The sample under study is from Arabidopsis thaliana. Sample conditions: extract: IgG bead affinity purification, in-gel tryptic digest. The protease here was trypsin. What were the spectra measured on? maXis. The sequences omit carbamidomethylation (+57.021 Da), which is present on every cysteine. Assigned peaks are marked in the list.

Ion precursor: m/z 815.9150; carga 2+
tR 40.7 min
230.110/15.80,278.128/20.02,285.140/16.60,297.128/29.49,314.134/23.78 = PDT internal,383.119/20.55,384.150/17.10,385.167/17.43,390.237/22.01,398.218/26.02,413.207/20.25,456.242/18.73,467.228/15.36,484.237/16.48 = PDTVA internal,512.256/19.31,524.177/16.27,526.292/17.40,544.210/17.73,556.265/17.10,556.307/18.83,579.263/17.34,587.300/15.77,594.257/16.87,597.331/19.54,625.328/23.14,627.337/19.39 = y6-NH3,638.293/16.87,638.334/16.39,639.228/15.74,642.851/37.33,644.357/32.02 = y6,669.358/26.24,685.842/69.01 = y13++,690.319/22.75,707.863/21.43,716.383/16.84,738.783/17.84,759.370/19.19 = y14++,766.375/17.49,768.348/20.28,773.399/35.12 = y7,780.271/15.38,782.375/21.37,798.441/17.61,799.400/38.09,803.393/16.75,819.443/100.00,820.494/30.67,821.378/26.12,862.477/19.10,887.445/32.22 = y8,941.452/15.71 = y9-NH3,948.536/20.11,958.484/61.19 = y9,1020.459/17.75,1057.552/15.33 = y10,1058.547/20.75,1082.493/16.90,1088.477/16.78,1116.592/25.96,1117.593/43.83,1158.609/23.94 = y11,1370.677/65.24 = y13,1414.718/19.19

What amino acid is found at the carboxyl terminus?
Lysine, i.e. K.

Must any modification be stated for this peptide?
No.

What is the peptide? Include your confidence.
IFPDTVANEPLEASK, probability 0.99

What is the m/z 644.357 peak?
The ion at m/z 644.357 is y6, corresponding to the last 6 residues (PLEASK), charge 1+.

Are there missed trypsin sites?
The peptide contains none.